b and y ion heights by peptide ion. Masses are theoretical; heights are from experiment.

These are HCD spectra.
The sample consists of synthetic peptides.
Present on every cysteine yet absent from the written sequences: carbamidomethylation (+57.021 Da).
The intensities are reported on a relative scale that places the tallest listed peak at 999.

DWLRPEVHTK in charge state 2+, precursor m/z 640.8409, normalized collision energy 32
BEGIN PEAKS
147.113 | 290 y1,
248.160 | 689 y2,
302.114 | 240 b2,
385.219 | 210 y3,
415.198 | 30 b3,
448.735 | 20 b7(2+),
484.288 | 140 y4,
490.288 | 20 y8(2+),
517.264 | 470 b8(2+),
567.788 | 649 b9(2+),
571.299 | 210 b4,
583.327 | 450 y9(2+),
668.352 | 20 b5,
710.383 | 170 y6,
797.394 | 679 b6,
866.484 | 50 y7,
896.462 | 999 b7,
979.568 | 40 y8,
1033.521 | 579 b8,
1134.569 | 70 b9
END PEAKS

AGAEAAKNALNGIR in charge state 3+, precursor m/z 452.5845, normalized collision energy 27
BEGIN PEAKS
129.066 | 310 b2,
175.119 | 90 y1,
200.103 | 190 b3,
230.137 | 20 y4(2+),
286.679 | 20 y5(2+),
288.203 | 20 y2,
329.146 | 130 b4,
345.224 | 220 y3,
357.182 | 40 b8(2+),
392.701 | 60 b9(2+),
400.183 | 70 b5,
443.267 | 190 y8(2+),
459.267 | 909 y4,
471.220 | 40 b6,
478.785 | 270 y9(2+),
514.304 | 839 y10(2+),
572.352 | 260 y5,
578.825 | 569 y11(2+),
599.315 | 20 b7,
614.344 | 509 y12(2+),
642.855 | 999 y13(2+),
713.358 | 150 b8,
757.432 | 420 y7,
784.395 | 300 b9,
885.526 | 90 y8,
897.479 | 20 b10,
956.564 | 50 y9
END PEAKS

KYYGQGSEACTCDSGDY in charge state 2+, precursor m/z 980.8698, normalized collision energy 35
BEGIN PEAKS
182.081 | 999 y1,
292.166 | 250 b2,
297.108 | 669 y2,
354.130 | 140 y3,
441.162 | 230 y4,
455.229 | 400 b3,
457.206 | 40 b8(2+),
492.725 | 60 b9(2+),
512.250 | 110 b4,
556.189 | 110 y5,
572.740 | 20 b10(2+),
640.309 | 340 b5,
697.330 | 160 b6,
716.219 | 160 y6,
784.362 | 210 b7,
817.267 | 90 y7,
913.405 | 430 b8,
977.298 | 40 y8,
984.442 | 599 b9,
1144.473 | 270 b10,
1245.521 | 170 b11,
1520.578 | 20 b13
END PEAKS

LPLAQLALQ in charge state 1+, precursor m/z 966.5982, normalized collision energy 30
BEGIN PEAKS
147.076 | 120 y1,
211.144 | 260 b2,
260.160 | 110 y2,
324.228 | 150 b3,
395.265 | 250 b4,
523.324 | 999 b5,
572.340 | 80 y5,
636.408 | 490 b6,
707.445 | 709 b7,
820.529 | 170 b8
END PEAKS

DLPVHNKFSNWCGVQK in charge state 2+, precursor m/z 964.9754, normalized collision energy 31
BEGIN PEAKS
147.113 | 86 y1,
229.118 | 428 b2,
275.171 | 771 y2,
326.171 | 913 b3,
374.240 | 228 y3,
425.239 | 143 b4,
431.261 | 828 y4,
562.298 | 913 b5,
591.292 | 799 y5,
676.341 | 485 b6,
752.859 | 799 y12(2+),
777.371 | 285 y6,
778.359 | 885 b13(2+),
804.436 | 400 b7,
850.920 | 999 y14(2+),
891.414 | 314 y7,
907.462 | 114 y15(2+),
978.446 | 514 y8,
1125.515 | 657 y9,
1253.609 | 400 y10,
1367.652 | 514 y11,
1504.711 | 114 y12
END PEAKS

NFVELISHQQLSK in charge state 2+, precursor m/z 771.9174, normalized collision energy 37
BEGIN PEAKS
147.113 | 160 y1,
234.145 | 210 y2,
262.119 | 999 b2,
347.229 | 110 y3,
361.187 | 709 b3,
370.706 | 10 y6(2+),
414.222 | 40 y7(2+),
470.764 | 30 y8(2+),
475.287 | 140 y4,
490.230 | 250 b4,
527.306 | 40 y9(2+),
591.828 | 30 y10(2+),
603.346 | 240 y5,
641.362 | 30 y11(2+),
716.398 | 10 b6,
740.405 | 250 y6,
803.430 | 10 b7,
827.437 | 509 y7,
940.521 | 300 y8,
1053.605 | 180 y9,
1068.547 | 30 b9,
1182.648 | 230 y10,
1196.606 | 30 b10,
1281.716 | 130 y11
END PEAKS

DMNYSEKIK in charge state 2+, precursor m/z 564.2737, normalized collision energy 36
BEGIN PEAKS
147.113 | 400 y1,
247.075 | 609 b2,
260.197 | 260 y2,
361.118 | 360 b3,
384.219 | 40 y6(2+),
388.292 | 330 y3,
441.240 | 90 y7(2+),
506.760 | 60 y8(2+),
517.334 | 200 y4,
524.181 | 50 b4,
604.366 | 999 y5,
767.430 | 749 y6,
881.473 | 829 y7,
981.435 | 40 b8
END PEAKS

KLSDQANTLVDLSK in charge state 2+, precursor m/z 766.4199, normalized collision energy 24
BEGIN PEAKS
147.113 | 363 y1,
234.145 | 923 y2,
242.186 | 409 b2,
329.218 | 166 b3,
347.229 | 893 y3,
429.719 | 45 b8(2+),
444.245 | 999 b4,
445.253 | 136 y8(2+),
462.256 | 832 y4,
486.261 | 91 b9(2+),
535.796 | 76 b10(2+),
544.801 | 30 y10(2+),
561.324 | 348 y5,
572.304 | 121 b5,
593.309 | 303 b11(2+),
602.314 | 30 y11(2+),
643.341 | 166 b6,
645.830 | 30 y12(2+),
649.851 | 91 b12(2+),
674.408 | 136 y6,
693.367 | 182 b13(2+),
702.372 | 257 y13(2+),
775.456 | 166 y7,
858.432 | 151 b8,
889.499 | 272 y8,
960.536 | 378 y9,
971.516 | 242 b9,
1070.584 | 409 b10,
1088.595 | 696 y10,
1185.611 | 741 b11,
1203.622 | 166 y11,
1290.654 | 953 y12,
1298.695 | 318 b12,
1385.727 | 227 b13,
1403.738 | 378 y13
END PEAKS